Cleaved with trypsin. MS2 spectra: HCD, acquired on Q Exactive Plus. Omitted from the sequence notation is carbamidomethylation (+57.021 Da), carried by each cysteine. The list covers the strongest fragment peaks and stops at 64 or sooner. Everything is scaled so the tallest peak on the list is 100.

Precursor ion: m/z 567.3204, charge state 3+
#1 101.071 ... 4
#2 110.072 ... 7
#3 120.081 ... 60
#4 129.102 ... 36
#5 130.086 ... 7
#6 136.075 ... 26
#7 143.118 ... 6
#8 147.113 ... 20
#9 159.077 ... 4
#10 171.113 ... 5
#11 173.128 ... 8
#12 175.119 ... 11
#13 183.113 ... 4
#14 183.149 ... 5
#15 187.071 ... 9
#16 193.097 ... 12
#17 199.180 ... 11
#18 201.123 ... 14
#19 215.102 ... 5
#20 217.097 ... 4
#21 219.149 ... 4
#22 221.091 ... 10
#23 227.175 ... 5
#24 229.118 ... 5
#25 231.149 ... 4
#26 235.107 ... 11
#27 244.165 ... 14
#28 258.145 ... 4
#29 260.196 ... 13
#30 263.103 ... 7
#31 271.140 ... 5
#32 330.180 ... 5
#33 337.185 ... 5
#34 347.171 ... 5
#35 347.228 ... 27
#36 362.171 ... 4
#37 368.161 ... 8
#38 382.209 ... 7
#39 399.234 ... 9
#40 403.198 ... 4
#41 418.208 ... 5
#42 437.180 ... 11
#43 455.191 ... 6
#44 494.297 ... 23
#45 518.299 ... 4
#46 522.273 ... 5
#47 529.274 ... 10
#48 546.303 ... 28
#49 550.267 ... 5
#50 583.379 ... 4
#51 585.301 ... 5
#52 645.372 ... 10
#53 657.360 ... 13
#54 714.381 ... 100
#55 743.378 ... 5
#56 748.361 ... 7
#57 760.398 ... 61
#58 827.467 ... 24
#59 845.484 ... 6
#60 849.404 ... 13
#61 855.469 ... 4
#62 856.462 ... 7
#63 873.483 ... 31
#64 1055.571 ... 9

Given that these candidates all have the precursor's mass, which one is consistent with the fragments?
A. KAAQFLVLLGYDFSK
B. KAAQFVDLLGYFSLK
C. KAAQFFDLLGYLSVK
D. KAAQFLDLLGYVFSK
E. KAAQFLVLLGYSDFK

Pick B, KAAQFVDLLGYFSLK. The b and y ion matches total 3 for A, 13 for B, 3 for C, 3 for D and 3 for E.

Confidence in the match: very high, 99%
Assigned peaks: imm(Q) = 101.07 | imm(F) = 120.08 | y1-18 = 129.10 | y1-17 = 130.09 | imm(Y) = 136.08 | internal LG-28 = 143.12 | y1 = 147.11 | internal LG = 171.11 | internal SL-28 = 173.13 | b2-17 = 183.11 | internal GY-28 = 193.10 | internal LL-28 = 199.18 | internal SL = 201.12 | internal VD = 215.10 | internal FS-18 = 217.10 | internal GY = 221.09 | internal LL = 227.18 | internal DL = 229.12 | internal FS = 235.11 | y2 = 260.20 | internal AAQ = 271.14 | internal AQF = 347.17 | y3 = 347.23 | internal FVD = 362.17 | internal GYF = 368.16 | b4-17 = 382.21 | b4 = 399.23 | internal AAQF = 418.21 | internal GYFS = 455.19 | y4 = 494.30 | b5-17 = 529.27 | b5 = 546.30 | b6 = 645.37 | y5 = 657.36 | y6 = 714.38 | b7-17 = 743.38 | b7 = 760.40 | y7 = 827.47 | a8 = 845.48 | b8-18 = 855.47 | b8-17 = 856.46 | b8 = 873.48 | y9 = 1055.57